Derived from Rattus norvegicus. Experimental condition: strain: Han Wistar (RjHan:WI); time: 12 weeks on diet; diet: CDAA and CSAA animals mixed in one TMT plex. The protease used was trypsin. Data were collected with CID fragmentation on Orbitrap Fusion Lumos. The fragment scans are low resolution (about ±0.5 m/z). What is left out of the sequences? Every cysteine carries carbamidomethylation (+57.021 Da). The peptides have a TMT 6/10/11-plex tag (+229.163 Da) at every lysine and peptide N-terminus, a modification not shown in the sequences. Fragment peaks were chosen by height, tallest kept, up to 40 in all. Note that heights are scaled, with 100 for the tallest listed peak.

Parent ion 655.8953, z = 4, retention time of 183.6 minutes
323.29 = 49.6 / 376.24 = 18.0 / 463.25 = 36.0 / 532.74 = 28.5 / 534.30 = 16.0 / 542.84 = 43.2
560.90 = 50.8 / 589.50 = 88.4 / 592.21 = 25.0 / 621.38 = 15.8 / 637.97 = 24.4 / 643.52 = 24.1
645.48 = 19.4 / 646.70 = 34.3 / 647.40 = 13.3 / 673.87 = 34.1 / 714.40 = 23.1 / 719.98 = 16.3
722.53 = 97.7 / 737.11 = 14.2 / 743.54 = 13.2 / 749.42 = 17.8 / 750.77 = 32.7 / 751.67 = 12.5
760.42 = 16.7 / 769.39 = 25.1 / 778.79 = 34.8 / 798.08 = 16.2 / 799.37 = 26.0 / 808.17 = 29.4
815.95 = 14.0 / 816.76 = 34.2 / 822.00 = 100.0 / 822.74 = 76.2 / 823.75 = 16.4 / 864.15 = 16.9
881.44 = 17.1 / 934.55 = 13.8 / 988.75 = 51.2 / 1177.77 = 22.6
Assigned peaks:
645.48,y3
323.29,y3(2+)
760.42,y4
560.90,y7(2+)
673.87,y9(2+)
722.53,y10(2+)
864.15,y13(2+)
532.74,b8(2+)
1177.77,b9
589.50,b9(2+)
750.77,b12(2+)
808.17,b13(2+)
881.44,b14(2+)
988.75,b16(2+)
743.54,y4-17
934.55,b7-17
637.97,b10(2+) or y15(3+)
778.79,y11(2+) or b17(3+)
Candidates, best first:
* INRPALGILPPENFVDKLR: 99%
Mods: only the fixed ones
Molecular formula: C115[13C]8H204N30[15N]2O30
Monoisotopic mass: 2619.5630 Da
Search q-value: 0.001
Protein's organism: Rattus norvegicus
Neutral mass: 2619.552 Da
Specificity: one end was not made by the enzyme